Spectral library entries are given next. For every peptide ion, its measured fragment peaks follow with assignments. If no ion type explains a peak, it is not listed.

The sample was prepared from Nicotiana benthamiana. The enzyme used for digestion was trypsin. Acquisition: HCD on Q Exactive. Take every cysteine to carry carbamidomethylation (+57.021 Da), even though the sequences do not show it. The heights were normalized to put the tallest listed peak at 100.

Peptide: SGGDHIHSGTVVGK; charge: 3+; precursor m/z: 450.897
```
204.135  100% [y2+]
632.328  56% [y13++]
784.433  55% [y8+]
647.375  48% [y7+]
466.207  48% [b10-H2O++]
303.203  44% [y3+]
603.817  32% [y12++]
475.210  28% [b10++]
186.124  24% [y2-H2O+]
310.115  23% [int(GDH)]
560.342  23% [y6+]
367.137  20% [int(GGDH)]
454.168  20% [b5+]
623.323  19% [y13-H2O++]
421.887  18% [y13+++]
515.739  16% [b11-H2O++]
444.895  16% [precursor-H2O+++]
423.198  15% [int(GDHI)]
766.420  15% [y8-H2O+]
187.108  15% [y2-NH3+]
704.313  15% [b7+]
897.524  15% [y9+]
352.661  15% [b7++]
949.418  14% [b10+]
517.791  14% [y10++]
567.253  14% [b6+]
402.880  13% [y12+++]
424.688  13% [b9++]
415.683  12% [b9-H2O++]
931.402  12% [b10-H2O+]
594.809  10% [y12-H2O++]
539.259  10% [a6+]
402.272  10% [y4+]
202.083  9% [b3+]
426.175  9% [a5+]
575.304  8% [y11++]
```
Reliability: very strong, 99%

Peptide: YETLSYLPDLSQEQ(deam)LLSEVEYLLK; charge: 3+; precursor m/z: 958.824
```
980.528  100% [y8+]
1093.612  57% [y9+]
893.497  28% [y7+]
536.343  26% [y4+]
764.453  25% [y6+]
1206.698  23% [y10+]
293.112  22% [b2+]
852.412  22% [b7-H2O+]
670.303  21% [int(PDLSQE)]
739.327  19% [b6-H2O+]
665.387  19% [y5+]
260.196  18% [y2+]
870.423  18% [b7+]
326.170  17% [int(LPD)]
394.160  17% [b3+]
213.086  17% [int(PD)]
1335.739  17% [y11+]
1003.021  17% [y17++]
376.149  16% [b3-H2O+]
373.280  15% [y3+]
1464.781  15% [y12+]
757.338  12% [b6+]
265.118  11% [a2+]
541.262  11% [int(PDLSQ)]
489.234  9% [b4-H2O+]
576.263  9% [b5-H2O+]
413.202  9% [int(PDLS)]
1679.879  7% [y14+]
364.186  6% [int(LSY)]
346.176  6% [int(LSY-H2O)]
594.276  6% [b5+]
1059.564  6% [y18++]
216.098  6% [int(SQ)]
842.427  6% [a7+]
277.154  6% [int(YL)]
507.244  5% [b4+]
406.196  5% [int(EYL)]
1668.766  5% [b14+]
994.015  5% [y17-H2O++]
474.182  5% [int(SQEQ(deam))]
1592.838  5% [y13+]
345.140  5% [int(SQE)]
215.138  5% [int(TL)]
259.091  5% [int(EQ(deam))]
251.102  5% [int(SY)]
445.192  5% [int(SEVE)]
1195.584  4% [b10+]
229.118  4% [int(DL)]
201.123  4% [int(LS)]
387.151  4% [int(QEQ(deam))]
392.181  4% [int(VEY)]
258.108  4% [int(QE)]
1082.503  3% [b9+]
316.150  3% [int(DLS)]
477.271  3% [int(LSYL)]
2005.044  3% [y17+]
249.159  3% [int(YL-CO)]
875.488  3% [y7-H2O+]
217.082  3% [int(SE)]
```
Reliability: very strong, 98%

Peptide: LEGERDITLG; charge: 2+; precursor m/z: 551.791
```
914.454  100% [b8+]
860.445  97% [y8+]
896.445  83% [b8-H2O+]
215.139  70% [a2+]
189.123  37% [y2+]
700.326  33% [b6+]
989.486  33% [y9+]
243.133  28% [b2+]
813.408  25% [b7+]
785.415  25% [y7-H2O+]
886.461  25% [a8+]
672.331  17% [a6+]
393.210  13% [y7-H2O++]
448.726  9% [b8-H2O++]
842.436  7% [y8-H2O+]
971.477  7% [y9-H2O+]
674.384  7% [y6+]
457.732  5% [b8++]
350.666  5% [b6++]
290.171  4% [y3+]
458.196  3% [int(GERD)]
585.297  3% [b5+]
1027.531  2% [b9+]
682.311  2% [b6-H2O+]
```
Reliability: very strong, 99%

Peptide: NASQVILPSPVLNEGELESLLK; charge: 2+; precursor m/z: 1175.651
```
1624.877  100% [y15+]
500.244  29% [b5+]
1737.952  27% [y16+]
613.330  21% [b6+]
1851.051  14% [y17+]
401.177  11% [b4+]
596.304  11% [b6-NH3+]
1440.785  10% [y13+]
726.412  10% [b7+]
483.219  9% [b5-NH3+]
709.388  9% [b7-NH3+]
186.087  8% [b2+]
383.165  8% [b4-H2O+]
595.322  6% [b6-H2O+]
888.509  5% [y8+]
315.166  5% [int(SQV)]
1606.860  5% [y15-H2O+]
1244.674  5% [y11+]
1527.813  5% [y14+]
472.251  4% [a5+]
708.401  4% [b7-H2O+]
1131.582  4% [y10+]
255.107  4% [b3-H2O+]
1950.115  4% [y18+]
228.134  3% [int(QV)]
869.475  3% [y16++]
341.219  3% [int(QVI)]
585.335  3% [a6+]
428.251  3% [int(SQVI)]
386.204  3% [int(ASQV)]
216.097  3% [int(SQ)]
287.135  3% [int(ASQ)]
1017.538  2% [y9+]
482.238  2% [b5-H2O+]
812.945  2% [y15++]
698.413  2% [a7+]
158.092  2% [a2+]
702.436  2% [y6+]
273.117  2% [b3+]
494.299  1% [int(PSPVL)]
211.144  1% [int(LP)]
```
Reliability: very strong, 99%